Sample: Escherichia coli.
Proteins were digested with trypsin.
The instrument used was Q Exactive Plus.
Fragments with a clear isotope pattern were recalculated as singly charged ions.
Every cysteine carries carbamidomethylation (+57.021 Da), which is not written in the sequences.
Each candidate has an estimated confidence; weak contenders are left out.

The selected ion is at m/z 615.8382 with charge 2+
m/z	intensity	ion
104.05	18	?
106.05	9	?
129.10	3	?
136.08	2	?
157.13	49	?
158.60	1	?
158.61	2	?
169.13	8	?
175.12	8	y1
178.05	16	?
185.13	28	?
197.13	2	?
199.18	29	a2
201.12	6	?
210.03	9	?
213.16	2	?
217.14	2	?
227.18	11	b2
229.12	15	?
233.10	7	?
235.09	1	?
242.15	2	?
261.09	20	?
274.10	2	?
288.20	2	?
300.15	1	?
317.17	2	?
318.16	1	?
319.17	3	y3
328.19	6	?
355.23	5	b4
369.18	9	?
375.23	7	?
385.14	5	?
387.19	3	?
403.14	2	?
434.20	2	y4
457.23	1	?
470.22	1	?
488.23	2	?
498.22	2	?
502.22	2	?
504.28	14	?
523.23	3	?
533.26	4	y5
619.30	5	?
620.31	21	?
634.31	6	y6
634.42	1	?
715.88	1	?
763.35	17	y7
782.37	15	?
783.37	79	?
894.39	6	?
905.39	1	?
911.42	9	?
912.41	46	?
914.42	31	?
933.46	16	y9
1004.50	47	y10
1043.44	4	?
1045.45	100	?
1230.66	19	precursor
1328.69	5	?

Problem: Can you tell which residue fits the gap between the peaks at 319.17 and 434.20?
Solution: The difference is 115.03, which corresponds to aspartate (D), residue mass 115.03.

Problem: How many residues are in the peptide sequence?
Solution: Length: 12 residues.

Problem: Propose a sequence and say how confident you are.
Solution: LIAGLETVDSGR
Probability: 0.99

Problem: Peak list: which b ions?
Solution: b2 and b4.

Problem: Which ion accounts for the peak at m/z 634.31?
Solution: m/z: 634.31 | Ion: y6 | Description: the last 6 residues (TVDSGR), charge 1+

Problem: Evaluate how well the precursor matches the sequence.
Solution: The error is +0.2 ppm relative to the theoretical m/z of 615.8381.